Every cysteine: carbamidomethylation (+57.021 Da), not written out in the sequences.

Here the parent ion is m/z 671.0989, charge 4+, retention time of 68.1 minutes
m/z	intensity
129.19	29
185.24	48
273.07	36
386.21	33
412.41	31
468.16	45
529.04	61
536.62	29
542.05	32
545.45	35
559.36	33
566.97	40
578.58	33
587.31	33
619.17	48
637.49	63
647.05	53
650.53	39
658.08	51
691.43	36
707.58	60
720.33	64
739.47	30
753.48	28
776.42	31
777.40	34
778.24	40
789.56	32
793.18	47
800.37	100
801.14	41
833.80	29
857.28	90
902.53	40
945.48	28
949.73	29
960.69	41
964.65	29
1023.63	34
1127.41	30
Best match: TGNLVVISGQICFGPDGTLDPAHKGK - 90%
Mods: only the fixed ones; Theoretical neutral mass: 2680.3643 Da; Explained intensity: 32%; Bonds covered: 9 of 25; Source protein: Endoribonuclease L-PSP (BK022_25960, A0A1S1P1T9); Location: 31-56; Organism: Methylorubrum extorquens; Order taken from the database: T1-N3, V5-S8, G9-Q10, G14-D16, G17-D20, P21-K26
Fragment assignments: y1-H2O 129.19; b3 273.07; b4 386.21; y6 637.49; y13++ 647.05; y14++ 720.33; y15++ 800.37; y16++ 857.28; y18++ 949.73; y10 1023.63

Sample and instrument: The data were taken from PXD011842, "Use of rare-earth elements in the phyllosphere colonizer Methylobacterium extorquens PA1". Origin (species): Methylorubrum extorquens PA1. Experimental condition: strain: PA1; material: bacterial cells. Protein cleavage by trypsin. How were the spectra acquired? On Orbitrap Fusion, using HCD. Fragments were measured at unit resolution, so match them within 0.5 m/z.